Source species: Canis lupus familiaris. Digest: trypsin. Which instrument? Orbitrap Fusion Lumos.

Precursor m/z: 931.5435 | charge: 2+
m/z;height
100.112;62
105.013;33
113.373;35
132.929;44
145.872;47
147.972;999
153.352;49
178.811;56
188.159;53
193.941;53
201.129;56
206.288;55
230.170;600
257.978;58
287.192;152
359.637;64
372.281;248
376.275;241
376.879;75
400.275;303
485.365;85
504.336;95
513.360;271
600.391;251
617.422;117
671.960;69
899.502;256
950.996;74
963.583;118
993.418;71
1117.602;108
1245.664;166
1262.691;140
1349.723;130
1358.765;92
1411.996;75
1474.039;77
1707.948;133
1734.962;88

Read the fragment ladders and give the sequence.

The precursor, m/z 931.5435 with charge state 2+, has neutral mass 1861.072 Da.

The y ions, taken from the C-terminus, build up from water plus a proton (19.018):
y1 376.275: +357.257 = K(+229.16)
y2 504.336: +128.061 = Q
y3 617.422: +113.086 = L/I
y? 963.583: +346.161 = a stretch of undetermined residues
y? 1262.691: +299.108 = a stretch of undetermined residues
y? 1349.723: +87.032 = S
Interval from the last y ion to the full peptide (MH+): 512.36 = a stretch of undetermined residues

The b series goes from the N-terminus, and its starting value is a proton (1.007):
b1 287.192: +286.185 = G with the terminal +229.16
b2 400.275: +113.083 = L/I
b3 513.360: +113.085 = L/I
b4 600.391: +87.031 = S
b? 899.502: +299.111 = a stretch of undetermined residues
b? 1117.602: +218.100 = a gap that could be A + F
b? 1245.664: +128.062 = Q
Final b -> MH+ less water: 598.41 = a stretch of undetermined residues

What the steps support is [TMT6plex]-GLLS[gap 299.111][gap 218.100]QLQK[TMT6plex]; they leave the rest open. Mass does not tell L from I, so L stands for either.

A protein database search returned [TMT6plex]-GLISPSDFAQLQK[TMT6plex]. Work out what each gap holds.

PSD accounts for the 299.111 gap (calc. 299.112).
FA accounts for the 218.100 gap (calc. 218.106).
Calculated mass 1861.071 Da; observed 1861.072 Da.

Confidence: 99%
Fragment ions:
m/z 230.17: cleaved tag
m/z 400.28: b2
m/z 513.36: b3
m/z 899.50: b7
m/z 600.39: b4
m/z 372.28: a2
m/z 376.28: y1
m/z 1245.66: b10
m/z 287.19: b1
m/z 1262.69: y9
m/z 1349.72: y10
m/z 963.58: y6
m/z 617.42: y3
m/z 1117.60: b9
m/z 504.34: y2
m/z 485.37: a3